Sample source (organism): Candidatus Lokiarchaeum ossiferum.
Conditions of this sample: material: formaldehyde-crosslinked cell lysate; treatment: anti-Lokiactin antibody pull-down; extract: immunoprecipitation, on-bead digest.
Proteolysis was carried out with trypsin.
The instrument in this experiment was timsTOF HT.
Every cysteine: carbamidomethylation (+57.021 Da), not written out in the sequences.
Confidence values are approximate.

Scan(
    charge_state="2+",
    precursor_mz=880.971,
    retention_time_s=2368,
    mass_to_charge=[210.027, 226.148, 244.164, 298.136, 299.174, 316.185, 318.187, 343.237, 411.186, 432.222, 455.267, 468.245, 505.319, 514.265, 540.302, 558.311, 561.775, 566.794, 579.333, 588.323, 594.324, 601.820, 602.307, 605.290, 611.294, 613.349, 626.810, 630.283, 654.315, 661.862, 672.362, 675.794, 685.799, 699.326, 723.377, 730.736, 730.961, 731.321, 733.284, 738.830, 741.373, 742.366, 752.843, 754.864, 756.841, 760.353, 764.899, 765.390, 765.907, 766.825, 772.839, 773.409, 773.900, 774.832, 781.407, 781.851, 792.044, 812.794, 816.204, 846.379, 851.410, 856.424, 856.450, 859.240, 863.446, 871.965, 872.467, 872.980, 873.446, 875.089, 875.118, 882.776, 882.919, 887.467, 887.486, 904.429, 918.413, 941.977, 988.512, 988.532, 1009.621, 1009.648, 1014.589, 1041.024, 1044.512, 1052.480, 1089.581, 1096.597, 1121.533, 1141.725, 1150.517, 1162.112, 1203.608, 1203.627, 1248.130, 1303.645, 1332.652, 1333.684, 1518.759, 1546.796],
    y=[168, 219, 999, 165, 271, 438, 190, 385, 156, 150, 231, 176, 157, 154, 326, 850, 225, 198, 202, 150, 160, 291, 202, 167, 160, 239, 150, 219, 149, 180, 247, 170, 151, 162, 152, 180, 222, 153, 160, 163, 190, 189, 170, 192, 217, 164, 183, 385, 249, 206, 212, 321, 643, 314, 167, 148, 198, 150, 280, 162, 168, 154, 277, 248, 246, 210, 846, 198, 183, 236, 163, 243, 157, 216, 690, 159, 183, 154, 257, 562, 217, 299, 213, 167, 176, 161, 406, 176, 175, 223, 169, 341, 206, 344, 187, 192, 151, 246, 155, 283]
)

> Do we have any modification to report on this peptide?
No modification to report.

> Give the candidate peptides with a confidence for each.
  TITIENTTSTNEIVPK, probability 0.99

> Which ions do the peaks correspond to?
244.164 is y2, 316.185 is b3, 343.237 is y3, 540.302 is b5-H2O, 558.311 is b5, 602.307 is y11(2+), 672.362 is b6, 723.377 is y13(2+), 764.899 is y14-H2O(2+), 765.390 is y14-NH3(2+), 773.409 is b7, 773.900 is y14(2+), 856.450 is b8-H2O, 871.965 is p-H2O(2+), 872.467 is p-NH3(2+), 887.486 is y8, 988.532 is y9, 1044.512 is b10-H2O, 1089.581 is y10, 1203.627 is y11, 1332.652 is y12, 1546.796 is y14

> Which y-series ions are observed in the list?
y2, y3, y8, y9, y10, y11, y12, y13 and y14.

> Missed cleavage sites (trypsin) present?
Count: 0.

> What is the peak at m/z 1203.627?
m/z: 1203.627 | Ion: y11 | Description: the last 11 residues (NTTSTNEIVPK), charge 1+

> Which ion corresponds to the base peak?
The peak at m/z 244.164 comes from y2, that is, the last 2 residues (PK), charge 1+.